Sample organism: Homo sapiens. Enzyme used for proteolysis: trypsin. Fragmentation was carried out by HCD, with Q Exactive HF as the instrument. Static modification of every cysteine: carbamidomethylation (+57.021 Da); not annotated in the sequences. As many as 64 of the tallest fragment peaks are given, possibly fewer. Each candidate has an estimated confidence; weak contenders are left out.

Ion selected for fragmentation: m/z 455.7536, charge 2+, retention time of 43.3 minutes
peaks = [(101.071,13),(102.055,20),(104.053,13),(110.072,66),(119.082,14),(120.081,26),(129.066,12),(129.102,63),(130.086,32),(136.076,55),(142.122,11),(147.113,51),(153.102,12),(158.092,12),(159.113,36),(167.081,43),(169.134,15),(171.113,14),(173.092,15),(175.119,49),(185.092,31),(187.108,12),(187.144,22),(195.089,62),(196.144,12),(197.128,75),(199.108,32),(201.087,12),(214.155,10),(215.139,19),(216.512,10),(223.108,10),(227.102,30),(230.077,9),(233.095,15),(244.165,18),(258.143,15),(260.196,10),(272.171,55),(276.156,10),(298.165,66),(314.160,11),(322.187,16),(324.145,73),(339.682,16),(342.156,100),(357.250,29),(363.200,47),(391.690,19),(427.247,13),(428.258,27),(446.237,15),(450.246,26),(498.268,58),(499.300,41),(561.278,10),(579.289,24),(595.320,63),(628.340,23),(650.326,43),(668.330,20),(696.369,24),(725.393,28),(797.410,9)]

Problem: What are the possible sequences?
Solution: LTTPPEPR
Match confidence: very strong, 99%

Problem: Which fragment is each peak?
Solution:
  197.128 b2-H2O
  298.165 y5++
  595.320 y5
  498.268 y4
  272.171 y2
  175.119 y1
  696.369 y6
  187.144 a2
  102.055 imm. E
  215.139 b2
  339.682 y6-H2O++
  158.092 y1-NH3
  797.410 y7